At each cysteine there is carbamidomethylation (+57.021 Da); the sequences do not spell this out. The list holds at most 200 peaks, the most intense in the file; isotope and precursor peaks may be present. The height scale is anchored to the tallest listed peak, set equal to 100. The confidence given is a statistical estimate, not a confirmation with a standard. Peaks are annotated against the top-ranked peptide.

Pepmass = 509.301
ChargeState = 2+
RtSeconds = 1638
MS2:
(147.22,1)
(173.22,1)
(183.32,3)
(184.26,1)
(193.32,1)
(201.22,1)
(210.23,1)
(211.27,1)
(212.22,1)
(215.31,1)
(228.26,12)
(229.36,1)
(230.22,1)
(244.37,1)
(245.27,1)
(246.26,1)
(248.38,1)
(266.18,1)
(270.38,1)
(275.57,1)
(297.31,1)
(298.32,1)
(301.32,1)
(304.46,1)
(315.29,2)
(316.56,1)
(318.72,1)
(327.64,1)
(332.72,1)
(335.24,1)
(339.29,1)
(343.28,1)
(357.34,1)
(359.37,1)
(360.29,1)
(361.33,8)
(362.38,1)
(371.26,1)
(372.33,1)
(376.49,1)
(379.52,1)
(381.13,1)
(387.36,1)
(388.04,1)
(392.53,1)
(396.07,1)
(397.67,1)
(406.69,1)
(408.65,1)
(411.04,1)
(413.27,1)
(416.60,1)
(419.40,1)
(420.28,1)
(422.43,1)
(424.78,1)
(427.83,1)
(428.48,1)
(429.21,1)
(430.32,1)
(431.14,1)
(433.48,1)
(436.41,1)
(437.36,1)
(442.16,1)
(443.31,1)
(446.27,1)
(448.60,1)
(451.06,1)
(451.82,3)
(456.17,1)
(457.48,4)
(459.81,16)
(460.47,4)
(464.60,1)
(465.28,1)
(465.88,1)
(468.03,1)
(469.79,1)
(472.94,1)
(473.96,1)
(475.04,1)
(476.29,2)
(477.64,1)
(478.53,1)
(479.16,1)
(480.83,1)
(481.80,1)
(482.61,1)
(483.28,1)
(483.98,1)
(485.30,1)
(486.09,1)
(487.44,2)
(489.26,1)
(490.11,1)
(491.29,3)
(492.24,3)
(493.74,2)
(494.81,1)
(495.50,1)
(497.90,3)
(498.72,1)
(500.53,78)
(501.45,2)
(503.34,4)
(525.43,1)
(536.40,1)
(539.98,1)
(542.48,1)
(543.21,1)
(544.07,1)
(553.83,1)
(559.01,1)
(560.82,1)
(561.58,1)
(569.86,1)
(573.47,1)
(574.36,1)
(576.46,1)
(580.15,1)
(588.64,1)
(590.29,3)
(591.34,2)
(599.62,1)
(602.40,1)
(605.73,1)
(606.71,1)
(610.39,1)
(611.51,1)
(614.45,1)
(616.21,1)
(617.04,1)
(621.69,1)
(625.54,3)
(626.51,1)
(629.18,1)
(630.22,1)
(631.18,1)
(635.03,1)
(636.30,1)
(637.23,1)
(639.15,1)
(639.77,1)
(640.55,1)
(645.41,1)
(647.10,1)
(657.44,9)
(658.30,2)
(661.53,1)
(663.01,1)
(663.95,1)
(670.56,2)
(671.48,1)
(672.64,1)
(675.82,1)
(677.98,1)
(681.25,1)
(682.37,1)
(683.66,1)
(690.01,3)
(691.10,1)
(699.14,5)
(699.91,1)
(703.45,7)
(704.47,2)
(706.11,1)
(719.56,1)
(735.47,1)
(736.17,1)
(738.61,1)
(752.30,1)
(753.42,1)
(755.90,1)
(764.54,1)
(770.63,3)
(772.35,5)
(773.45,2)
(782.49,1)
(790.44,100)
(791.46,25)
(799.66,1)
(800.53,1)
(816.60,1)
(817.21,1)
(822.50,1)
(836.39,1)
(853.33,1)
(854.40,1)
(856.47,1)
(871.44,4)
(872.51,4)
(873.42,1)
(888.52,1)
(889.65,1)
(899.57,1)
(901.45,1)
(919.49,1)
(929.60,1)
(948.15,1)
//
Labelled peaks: y3 at 361.33 | y5 at 590.29 | y6 at 703.45 | y7 at 790.44 | y8^2+ at 459.81 | b2 at 228.26 | b6 at 657.44 | b7 at 770.63 | b8 at 871.44 | p-H2O^2+ at 500.53 | y3 iso1 at 362.38 | y5 iso1 at 591.34 | b6 iso1 at 658.30 | y6 iso1 at 704.47 | y7 iso1 at 791.46
Top hit: VKSLNDITK (99%)
PTMs: none; Calculated monoisotopic mass: 1016.5866 Da; From protein: ATP synthase peripheral stalk subunit OSCP, mitochondrial (Atp5po, Q9DB20); Measured neutral mass: 1016.587 Da

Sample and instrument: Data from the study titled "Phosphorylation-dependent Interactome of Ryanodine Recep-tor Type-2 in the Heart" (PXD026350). The sample analysed here came from Mus musculus. Recorded for this sample: material: heart ventricle lysate; treatment: no antibody (beads only). Enzymatic digestion was performed using trypsin. Spectra from LTQ Orbitrap Discovery, fragmentation method CID. MS2 resolution: low (0.5 m/z tolerance).